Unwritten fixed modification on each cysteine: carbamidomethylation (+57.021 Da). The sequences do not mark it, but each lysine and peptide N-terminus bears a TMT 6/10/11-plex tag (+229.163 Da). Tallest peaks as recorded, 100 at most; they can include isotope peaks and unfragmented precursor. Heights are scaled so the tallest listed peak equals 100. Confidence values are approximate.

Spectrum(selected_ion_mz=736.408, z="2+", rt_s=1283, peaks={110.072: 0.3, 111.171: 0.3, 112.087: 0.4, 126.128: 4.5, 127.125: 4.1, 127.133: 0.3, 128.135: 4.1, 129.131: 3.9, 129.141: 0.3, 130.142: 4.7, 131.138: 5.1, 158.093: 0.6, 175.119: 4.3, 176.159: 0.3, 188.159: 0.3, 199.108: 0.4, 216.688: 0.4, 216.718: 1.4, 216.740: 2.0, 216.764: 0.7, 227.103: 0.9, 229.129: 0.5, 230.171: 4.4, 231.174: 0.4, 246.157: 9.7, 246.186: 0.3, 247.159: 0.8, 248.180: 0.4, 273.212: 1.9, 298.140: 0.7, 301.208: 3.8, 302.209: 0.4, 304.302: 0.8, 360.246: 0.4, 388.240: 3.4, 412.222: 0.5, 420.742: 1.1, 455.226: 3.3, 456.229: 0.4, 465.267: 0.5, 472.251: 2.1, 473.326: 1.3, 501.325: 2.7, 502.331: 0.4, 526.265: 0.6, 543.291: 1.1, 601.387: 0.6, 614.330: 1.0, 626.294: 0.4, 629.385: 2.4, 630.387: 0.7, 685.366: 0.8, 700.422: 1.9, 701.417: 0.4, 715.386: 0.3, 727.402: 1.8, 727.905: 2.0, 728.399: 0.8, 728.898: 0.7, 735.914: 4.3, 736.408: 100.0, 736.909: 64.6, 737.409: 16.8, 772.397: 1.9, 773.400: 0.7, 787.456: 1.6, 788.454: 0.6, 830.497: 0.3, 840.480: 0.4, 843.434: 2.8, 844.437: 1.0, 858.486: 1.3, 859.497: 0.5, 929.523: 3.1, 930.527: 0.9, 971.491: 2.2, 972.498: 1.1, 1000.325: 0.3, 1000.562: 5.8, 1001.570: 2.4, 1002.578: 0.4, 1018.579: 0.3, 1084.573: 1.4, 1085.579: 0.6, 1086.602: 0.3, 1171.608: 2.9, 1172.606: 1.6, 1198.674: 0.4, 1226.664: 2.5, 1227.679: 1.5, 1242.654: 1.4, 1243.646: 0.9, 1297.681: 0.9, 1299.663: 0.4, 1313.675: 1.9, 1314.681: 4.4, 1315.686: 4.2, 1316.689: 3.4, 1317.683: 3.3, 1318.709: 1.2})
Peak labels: 175.119 = y(1), 246.157 = y(2), 472.251 = y(4), 543.291 = y(5), 614.330 = y(6), 685.366 = y(7), 772.397 = y(8), 843.434 = y(9), 971.491 = y(10), 1084.573 = y(11), 1171.608 = y(12), 301.208 = b(1), 388.240 = b(2), 501.325 = b(3), 629.385 = b(4), 700.422 = b(5), 787.456 = b(6), 858.486 = b(7), 929.523 = b(8), 1000.562 = b(9), 1226.664 = b(11), 1297.681 = b(12), 158.093 = y(1)-NH3, 229.129 = y(2)-NH3, 455.226 = y(4)-NH3, 526.265 = y(5)-NH3, 840.480 = b(7)-H2O, 273.212 = a(1), 360.246 = a(2), 473.326 = a(3), 601.387 = a(4), 830.497 = a(7), 727.402 = precursor-H2O++, 727.905 = precursor-NH3++, 736.408 = precursor++, 199.108 = internal PE-CO, 227.103 = internal PE, 298.140 = internal APE, 112.087 = R-NH3 immonium, 230.171 = intact tag, 126.128 = reporter ion, 127.125 = reporter ion, 127.133 = reporter ion, 128.135 = reporter ion, 129.131 = reporter ion, 129.141 = reporter ion, 130.142 = reporter ion, 131.138 = reporter ion, 231.174 = intact tag isotope, 247.159 = y(2) isotope, 302.209 = b(1) isotope, 456.229 = y(4)-NH3 isotope, 502.331 = b(3) isotope, 630.387 = b(4) isotope, 736.909 = precursor++ isotope, 737.409 = precursor++ 2nd isotope, 773.400 = y(8) isotope, 788.454 = b(6) isotope, 844.437 = y(9) isotope, 859.497 = b(7) isotope, 930.527 = b(8) isotope, 972.498 = y(10) isotope, 1001.570 = b(9) isotope, 1002.578 = b(9) 2nd isotope, 1085.579 = y(11) isotope, 1172.606 = y(12) isotope
Likeliest peptide: ASLQASAAAPEAR 0.99
PTMs: only the fixed ones
Share of listed intensity explained: 88%
Backbone bonds with an ion: 11 of 12
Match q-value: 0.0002
From protein: AMP deaminase 2 (Ampd2, Q02356)
Location: 20-32
Species: Rattus norvegicus
Measured neutral mass: 1470.801 Da
Order taken from the database: P10-E11

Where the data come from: Organism: Rattus norvegicus. The sample: material: adenohypophysis; multiplexed conditions: negative control and GnRH (gonadorelin) treated. Digestion enzyme: trypsin. Setup: Q Exactive HF, HCD.